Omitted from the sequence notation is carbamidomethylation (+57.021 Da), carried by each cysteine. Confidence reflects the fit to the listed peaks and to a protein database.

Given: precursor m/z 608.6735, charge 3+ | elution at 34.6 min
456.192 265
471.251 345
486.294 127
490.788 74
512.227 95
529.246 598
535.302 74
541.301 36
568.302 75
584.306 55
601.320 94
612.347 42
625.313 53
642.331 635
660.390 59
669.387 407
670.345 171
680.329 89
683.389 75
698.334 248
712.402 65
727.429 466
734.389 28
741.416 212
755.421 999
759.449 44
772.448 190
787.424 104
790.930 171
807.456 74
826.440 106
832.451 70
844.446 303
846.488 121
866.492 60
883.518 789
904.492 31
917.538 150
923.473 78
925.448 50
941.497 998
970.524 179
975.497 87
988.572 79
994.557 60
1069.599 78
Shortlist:
1) RWADLIKPGSVDIEPK: 99%
Mods: none
Molecular formula: C83H134N22O24
Mass error: +2.5 ppm
Intensity explained: 71%
Measured neutral mass: 1822.999 Da
Order not shown by the fragments: R1-W2, A3-D4, S10-V11, I13-E14, P15-K16
Ions assigned: 486.29 -> y4 | 601.32 -> y5 | 787.42 -> y7 | 844.45 -> y8 | 941.50 -> y9 | 471.25 -> y9^2 | 1069.60 -> y10 | 535.30 -> y10^2 | 741.42 -> y14^2 | 529.25 -> b4 | 642.33 -> b5 | 755.42 -> b6 | 883.52 -> b7 | 490.79 -> b8^2 | 612.35 -> b11^2 | 790.93 -> b14^2 | 826.44 -> y8-18 | 923.47 -> y9-18 | 512.23 -> b4-17 | 625.31 -> b5-17 | 866.49 -> b7-17 | 727.43 -> a6

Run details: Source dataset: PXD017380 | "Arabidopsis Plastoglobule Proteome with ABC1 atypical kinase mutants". The sample was sourced from Arabidopsis thaliana. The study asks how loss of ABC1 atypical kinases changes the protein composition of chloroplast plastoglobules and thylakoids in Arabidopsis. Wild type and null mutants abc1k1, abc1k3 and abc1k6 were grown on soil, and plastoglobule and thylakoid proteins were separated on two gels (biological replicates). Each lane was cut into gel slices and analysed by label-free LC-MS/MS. Recorded for this sample: strain: Col-0; time: 2.5 weeks growth; medium: soil, 16 hour photoperiod. Digestion: trypsin. Recorded on Q Exactive.